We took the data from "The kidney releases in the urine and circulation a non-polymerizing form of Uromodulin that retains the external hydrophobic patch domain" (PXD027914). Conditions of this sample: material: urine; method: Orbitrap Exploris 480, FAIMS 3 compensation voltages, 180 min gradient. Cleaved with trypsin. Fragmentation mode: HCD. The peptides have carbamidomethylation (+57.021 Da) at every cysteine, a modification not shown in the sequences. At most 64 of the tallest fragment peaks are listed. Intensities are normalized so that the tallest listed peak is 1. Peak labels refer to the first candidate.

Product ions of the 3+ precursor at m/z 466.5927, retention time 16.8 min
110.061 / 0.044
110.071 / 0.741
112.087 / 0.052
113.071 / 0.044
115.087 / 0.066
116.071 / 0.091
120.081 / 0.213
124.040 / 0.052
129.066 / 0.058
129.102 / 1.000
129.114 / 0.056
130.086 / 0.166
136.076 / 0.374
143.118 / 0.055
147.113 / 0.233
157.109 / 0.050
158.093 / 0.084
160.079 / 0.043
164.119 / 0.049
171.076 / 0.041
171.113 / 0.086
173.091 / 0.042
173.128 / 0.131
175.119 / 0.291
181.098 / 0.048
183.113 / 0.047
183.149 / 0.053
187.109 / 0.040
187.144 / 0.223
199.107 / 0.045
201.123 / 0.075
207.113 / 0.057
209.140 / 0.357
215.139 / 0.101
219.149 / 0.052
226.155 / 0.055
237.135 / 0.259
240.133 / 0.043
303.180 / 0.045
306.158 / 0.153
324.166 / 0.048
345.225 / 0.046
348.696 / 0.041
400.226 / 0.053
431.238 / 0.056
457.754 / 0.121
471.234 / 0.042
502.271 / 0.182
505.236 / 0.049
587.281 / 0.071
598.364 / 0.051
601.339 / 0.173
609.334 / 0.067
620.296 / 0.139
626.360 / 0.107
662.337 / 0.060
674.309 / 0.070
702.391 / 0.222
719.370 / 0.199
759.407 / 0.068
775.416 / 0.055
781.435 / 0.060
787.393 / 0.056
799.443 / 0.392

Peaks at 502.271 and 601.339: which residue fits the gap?
A gap of 99.068 fits valine (V), residue mass 99.068.

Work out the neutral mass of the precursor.
That works out to 1396.756 Da: (m/z − 1.00728) × 3.

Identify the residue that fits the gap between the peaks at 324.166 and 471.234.
The step is 147.068; phenylalanine (F) has residue mass 147.068 and matches it.

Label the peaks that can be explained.
y1 +R at 175.119, y2 +Q at 303.180, y3 +Q at 431.238, y4 +A at 502.271, y5 +V at 601.339, y6 +T at 702.391, y7 +P at 799.443, y7^2 at 400.226, b2 +HV at 237.135, b3 +S at 324.166, b4 +F at 471.234, b6^2 +KP at 348.696, y1-H2O at 157.109, y1-NH3 at 158.093, y7-H2O at 781.435, b3-H2O at 306.158, a2 at 209.140, int(VA-CO) at 143.118, int(VA) at 171.113, int(TV-CO) at 173.128, int(PT-H2O) at 181.098, int(TV-H2O) at 183.113, int(VS) at 187.109, int(PT) at 199.107, int(TV) at 201.123, int(KP) at 226.155, immonium H at 110.071, immonium R-NH3 at 112.087, immonium F at 120.081, immonium R at 129.114

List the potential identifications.
HVSFKPTVAQQR (confidence 99%)

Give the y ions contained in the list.
y1, y2, y3, y4, y5, y6 and y7.

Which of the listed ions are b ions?
b2, b3, b4 and b6.

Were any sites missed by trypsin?
None present.